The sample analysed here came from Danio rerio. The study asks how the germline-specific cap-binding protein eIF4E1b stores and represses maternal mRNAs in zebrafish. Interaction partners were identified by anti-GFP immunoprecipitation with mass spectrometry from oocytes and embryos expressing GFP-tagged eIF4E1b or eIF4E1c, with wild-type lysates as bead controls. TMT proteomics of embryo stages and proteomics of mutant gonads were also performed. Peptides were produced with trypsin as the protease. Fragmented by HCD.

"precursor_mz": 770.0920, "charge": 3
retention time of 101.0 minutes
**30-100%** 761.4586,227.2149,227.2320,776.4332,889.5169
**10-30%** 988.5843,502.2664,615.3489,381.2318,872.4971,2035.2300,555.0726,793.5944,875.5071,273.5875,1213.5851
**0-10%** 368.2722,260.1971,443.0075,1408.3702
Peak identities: y2 = 260.1971 | y7 = 761.4586 | y7^2+ = 381.2318 | b7 = 776.4332 | b8 = 889.5169 | b9 = 988.5843 | y8-17 = 872.4971 | internal-PGSFL = 502.2664 | internal-PGSFLL = 615.3489
Proposed sequence: LPDLHTVIVTDSQQPGSFLLK (prob. 90%)
Monoisotopic mass: 2307.2474 Da | Precursor error: +2.9 ppm | Cleavages seen: 5 of 20 | Observed mass: 2307.254 Da | Order not fixed by the main ion series: L1-V7, T10-Q14, P15-L19, L20-K21